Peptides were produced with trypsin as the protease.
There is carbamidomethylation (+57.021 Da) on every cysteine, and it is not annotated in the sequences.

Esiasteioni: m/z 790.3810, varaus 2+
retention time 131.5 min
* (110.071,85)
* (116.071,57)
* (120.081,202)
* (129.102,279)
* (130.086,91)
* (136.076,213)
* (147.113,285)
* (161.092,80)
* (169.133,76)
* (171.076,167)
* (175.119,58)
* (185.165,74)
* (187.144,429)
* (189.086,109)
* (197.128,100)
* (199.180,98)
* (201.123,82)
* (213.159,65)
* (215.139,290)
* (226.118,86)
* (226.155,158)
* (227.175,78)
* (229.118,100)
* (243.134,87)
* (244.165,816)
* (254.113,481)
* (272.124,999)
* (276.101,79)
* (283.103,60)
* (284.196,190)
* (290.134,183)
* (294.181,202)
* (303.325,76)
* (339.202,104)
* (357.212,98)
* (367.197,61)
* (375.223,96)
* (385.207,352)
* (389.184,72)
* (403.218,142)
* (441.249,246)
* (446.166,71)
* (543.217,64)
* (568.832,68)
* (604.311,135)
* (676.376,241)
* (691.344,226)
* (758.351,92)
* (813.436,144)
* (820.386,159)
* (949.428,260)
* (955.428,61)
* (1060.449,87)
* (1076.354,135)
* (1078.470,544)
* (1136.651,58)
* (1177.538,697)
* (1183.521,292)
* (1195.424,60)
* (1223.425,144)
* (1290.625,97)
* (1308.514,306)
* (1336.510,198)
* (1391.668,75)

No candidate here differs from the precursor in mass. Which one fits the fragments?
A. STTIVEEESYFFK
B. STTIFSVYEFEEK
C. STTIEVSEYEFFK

STTIVEEESYFFK (A). For the b and y ions, the match counts are 14 for A, 7 for B and 10 for C.

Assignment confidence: 0.99
Annotation:
mz,ion
120.081,immonium F
129.102,y1-H2O
130.086,y1-NH3
136.076,immonium Y
147.113,y1
161.092,a2
171.076,b2-H2O
185.165,int(IV-CO)
187.144,int(TI-CO)
189.086,b2
197.128,int(TI-H2O)
201.123,int(VE-CO)
213.159,int(IV)
215.139,int(TI)
229.118,int(VE)
272.124,b3-H2O
290.134,b3
294.181,y2
375.223,a4
385.207,b4-H2O
403.218,b4
441.249,y3
604.311,y4
691.344,y5
820.386,y6
949.428,y7
1078.470,y8
1177.538,y9
1290.625,y10
1391.668,y11